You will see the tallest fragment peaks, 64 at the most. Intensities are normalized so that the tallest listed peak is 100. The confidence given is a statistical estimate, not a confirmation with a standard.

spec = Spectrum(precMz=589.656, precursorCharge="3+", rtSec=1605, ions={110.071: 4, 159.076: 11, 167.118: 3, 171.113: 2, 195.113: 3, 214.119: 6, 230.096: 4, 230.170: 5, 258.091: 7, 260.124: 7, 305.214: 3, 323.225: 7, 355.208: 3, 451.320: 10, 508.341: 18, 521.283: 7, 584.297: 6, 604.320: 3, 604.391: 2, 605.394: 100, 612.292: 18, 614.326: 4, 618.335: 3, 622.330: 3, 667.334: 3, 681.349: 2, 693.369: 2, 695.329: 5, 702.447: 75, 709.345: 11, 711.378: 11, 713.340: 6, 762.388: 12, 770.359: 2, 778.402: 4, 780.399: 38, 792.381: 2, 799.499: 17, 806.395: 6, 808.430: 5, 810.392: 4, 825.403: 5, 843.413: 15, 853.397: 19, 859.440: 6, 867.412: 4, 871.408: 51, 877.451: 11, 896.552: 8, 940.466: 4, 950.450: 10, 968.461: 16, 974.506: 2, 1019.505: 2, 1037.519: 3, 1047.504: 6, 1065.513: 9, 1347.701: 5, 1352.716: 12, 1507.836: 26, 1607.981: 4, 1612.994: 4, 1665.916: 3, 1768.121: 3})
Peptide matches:
1) TGTPTRPC[Carbamidomethyl]PPPPGK[TMTpro], probability 0.99
PTMs: carbamidomethylation on C8 and a TMTpro tag on K14 | Elemental formula: C71[13C]7H128N20[15N]2O22S | Matched intensity: 71% | Protein: Epidermal growth factor receptor pathway substrate 15 (Eps15, A0A8I5YC99) | Precursor neutral mass: 1765.946 Da | Stretches of unproven order: P4-R6
Matched peaks: 451.320 [y1], 508.341 [y2], 605.394 [y3], 702.447 [y4], 799.499 [y5], 896.552 [y6], 1507.836 [y11], 1665.916 [y13], 159.076 [b2], 260.124 [b3], 614.326 [b6], 711.378 [b7], 871.408 [b8], 968.461 [b9], 1065.513 [b10], 693.369 [b7-H2O], 853.397 [b8-H2O], 950.450 [b9-H2O], 1047.504 [b10-H2O], 843.413 [a8], 940.466 [a9], 1037.519 [a10], 167.118 [int. PP-CO], 195.113 [int. PP], 230.096 [int. PC[Carbamidomethyl]-CO], 258.091 [int. PC[Carbamidomethyl]], 355.208 [int. PTR], 612.292 [int. PTRPC[Carbamidomethyl]], 709.345 [int. PTRPC[Carbamidomethyl]P], 305.214 [whole tag]

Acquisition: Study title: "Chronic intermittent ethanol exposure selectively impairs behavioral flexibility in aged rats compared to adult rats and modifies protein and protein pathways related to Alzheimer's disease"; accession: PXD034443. Sample origin: Rattus norvegicus. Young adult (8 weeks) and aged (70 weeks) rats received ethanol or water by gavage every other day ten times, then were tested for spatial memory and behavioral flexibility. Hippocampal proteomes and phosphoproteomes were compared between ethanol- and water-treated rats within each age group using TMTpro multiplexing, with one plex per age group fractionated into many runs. Recorded for this sample: material: hippocampus; time: young adult (8 weeks old at start); tmt mix: ethanol gavage and water gavage rats; fraction: 18. The protease used was trypsin. The instrument in this experiment was Q Exactive HF.